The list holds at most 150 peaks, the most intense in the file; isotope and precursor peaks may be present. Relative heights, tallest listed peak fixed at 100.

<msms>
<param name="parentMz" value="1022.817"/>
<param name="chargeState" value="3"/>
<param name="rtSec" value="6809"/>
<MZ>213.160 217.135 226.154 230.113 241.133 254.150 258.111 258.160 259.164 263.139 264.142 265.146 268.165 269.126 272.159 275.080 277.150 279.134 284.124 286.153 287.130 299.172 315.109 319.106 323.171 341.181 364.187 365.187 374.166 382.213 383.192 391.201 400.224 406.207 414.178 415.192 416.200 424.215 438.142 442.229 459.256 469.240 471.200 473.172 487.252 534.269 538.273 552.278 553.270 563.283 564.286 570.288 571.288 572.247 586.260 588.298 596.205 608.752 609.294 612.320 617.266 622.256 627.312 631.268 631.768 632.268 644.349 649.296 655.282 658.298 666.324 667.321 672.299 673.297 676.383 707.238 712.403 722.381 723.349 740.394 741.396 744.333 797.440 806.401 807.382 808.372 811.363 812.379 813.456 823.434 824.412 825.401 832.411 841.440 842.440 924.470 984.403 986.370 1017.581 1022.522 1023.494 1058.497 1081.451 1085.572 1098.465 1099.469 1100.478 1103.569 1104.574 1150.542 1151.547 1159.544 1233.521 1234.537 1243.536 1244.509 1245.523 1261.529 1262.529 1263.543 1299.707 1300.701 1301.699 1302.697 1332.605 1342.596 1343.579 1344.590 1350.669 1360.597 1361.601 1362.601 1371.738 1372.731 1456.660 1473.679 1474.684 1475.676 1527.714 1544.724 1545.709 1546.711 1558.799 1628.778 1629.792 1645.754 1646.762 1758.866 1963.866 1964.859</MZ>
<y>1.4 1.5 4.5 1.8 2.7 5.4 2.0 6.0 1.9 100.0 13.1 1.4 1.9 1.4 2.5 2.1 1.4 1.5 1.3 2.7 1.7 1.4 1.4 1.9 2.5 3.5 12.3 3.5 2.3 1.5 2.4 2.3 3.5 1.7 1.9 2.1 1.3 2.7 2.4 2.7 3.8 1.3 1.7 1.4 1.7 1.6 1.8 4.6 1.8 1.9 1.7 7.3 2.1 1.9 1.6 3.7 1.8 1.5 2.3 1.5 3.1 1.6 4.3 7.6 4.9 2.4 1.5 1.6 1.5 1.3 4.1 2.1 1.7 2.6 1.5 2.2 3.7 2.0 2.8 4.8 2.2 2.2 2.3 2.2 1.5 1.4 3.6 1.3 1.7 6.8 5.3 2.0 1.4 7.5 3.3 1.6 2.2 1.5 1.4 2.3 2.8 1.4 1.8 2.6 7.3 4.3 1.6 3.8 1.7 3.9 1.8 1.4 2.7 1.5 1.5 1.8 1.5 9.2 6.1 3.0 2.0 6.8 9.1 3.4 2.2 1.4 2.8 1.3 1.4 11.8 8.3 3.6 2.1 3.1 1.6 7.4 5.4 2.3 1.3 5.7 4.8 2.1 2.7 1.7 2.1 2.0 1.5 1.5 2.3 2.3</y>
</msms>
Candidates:
1. KFDFQGTC[Carbamidomethyl]NYVLATTGC[Carbamidomethyl]PGVSTQGLTPF [90%]
Modified residues: carbamidomethylation on C8 and carbamidomethylation on C17; Molecular formula: C136H204N34O43S2; Calculated monoisotopic mass: 3065.4263 Da; Share of listed intensity explained: 58%; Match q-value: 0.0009; Cleavage: one end was not made by the enzyme; Order taken from the database: K1-D3, F4-Q5, T7-N9, T15-C17, P18-L25, P27-F28
Peak identities: int. VL (213.160) | int. TQ (230.113) | int. PGV (254.150) | b2-18 (258.160) | b2-18+i (259.164) | y2 (263.139) | y2+i (264.142) | y2+2i (265.146) | int. GLT (272.159) | int. C[Carbamidomethyl]N (275.080) | int. QGL (299.172) | int. GC[Carbamidomethyl]P (315.109) | int. GTC[Carbamidomethyl] (319.106) | int. PGVS (341.181) | y3 (364.187) | y3+i (365.187) | int. STQG (374.166) | b3 (391.201) | int. C[Carbamidomethyl]PGV (414.178) | int. C[Carbamidomethyl]NY (438.142) | int. PGVST (442.229) | y4-18 (459.256) | int. PGVSTQ (570.288) | int. PGVSTQ+i (571.288) | b10(2+) (631.268) | b10(2+)+i (631.768) | b10(2+)+2i (632.268) | b5-17 (649.296) | b5 (666.324) | b6 (723.349) | y8-18 (832.411) | b9 (1098.465) | b9+i (1099.469) | b9+2i (1100.478) | y11 (1103.569) | y11+i (1104.574) | b10-17 (1244.509) | b10-17+i (1245.523) | b10 (1261.529) | b10+i (1262.529) | b10+2i (1263.543) | a11 (1332.605) | b11-18 (1342.596) | b11-17 (1343.579) | b11-17+i (1344.590) | b11 (1360.597) | b11+i (1361.601) | b11+2i (1362.601) | b12-17 (1456.660) | b12 (1473.679) | b12+i (1474.684) | b12+2i (1475.676) | b13 (1544.724) | b14 (1645.754) | b14+i (1646.762) | b17 (1963.866) | b17+i (1964.859)

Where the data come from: Recorded for this sample: organism: human gut metagenome; material: feces. The enzyme used for digestion was trypsin. MS instrument: Q Exactive HF.